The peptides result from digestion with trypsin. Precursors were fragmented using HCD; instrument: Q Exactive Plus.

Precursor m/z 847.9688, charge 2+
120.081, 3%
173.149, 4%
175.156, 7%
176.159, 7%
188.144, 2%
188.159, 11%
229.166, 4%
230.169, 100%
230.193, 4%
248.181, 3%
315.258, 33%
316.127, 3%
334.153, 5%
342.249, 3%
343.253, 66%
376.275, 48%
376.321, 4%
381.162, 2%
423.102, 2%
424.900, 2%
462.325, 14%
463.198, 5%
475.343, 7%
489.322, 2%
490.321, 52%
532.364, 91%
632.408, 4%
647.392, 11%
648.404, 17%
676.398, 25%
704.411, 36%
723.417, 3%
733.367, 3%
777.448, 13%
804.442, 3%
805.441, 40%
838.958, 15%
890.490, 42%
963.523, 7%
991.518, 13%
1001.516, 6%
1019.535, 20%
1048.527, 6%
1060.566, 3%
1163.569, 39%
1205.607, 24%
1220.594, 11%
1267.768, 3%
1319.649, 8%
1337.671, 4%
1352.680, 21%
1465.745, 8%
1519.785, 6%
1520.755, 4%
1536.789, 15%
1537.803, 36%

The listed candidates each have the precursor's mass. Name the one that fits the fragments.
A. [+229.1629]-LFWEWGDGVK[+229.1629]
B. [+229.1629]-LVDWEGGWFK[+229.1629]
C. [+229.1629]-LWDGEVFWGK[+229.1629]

A fits best. How many b and y ions does each candidate match? 17 for A, 4 for B and 4 for C.

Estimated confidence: very high, 99%
Fragment assignments: {"230.169": "intact tag", "532.364": "y3", "343.253": "b1", "490.321": "b2", "376.275": "y1", "890.490": "y6", "805.441": "b4", "1163.569": "b7", "704.411": "y5", "315.258": "a1", "676.398": "b3", "1205.607": "y8", "1352.680": "y9", "1019.535": "y7", "648.404": "a3", "838.958": "precursor-H2O++", "462.325": "a2", "991.518": "b5", "777.448": "a4", "647.392": "y4", "1220.594": "b8", "1319.649": "b9", "963.523": "a5", "475.343": "y2", "1001.516": "y7-H2O", "334.153": "internal-FW", "463.198": "internal-FWE", "316.127": "internal-WE", "120.081": "immonium F"}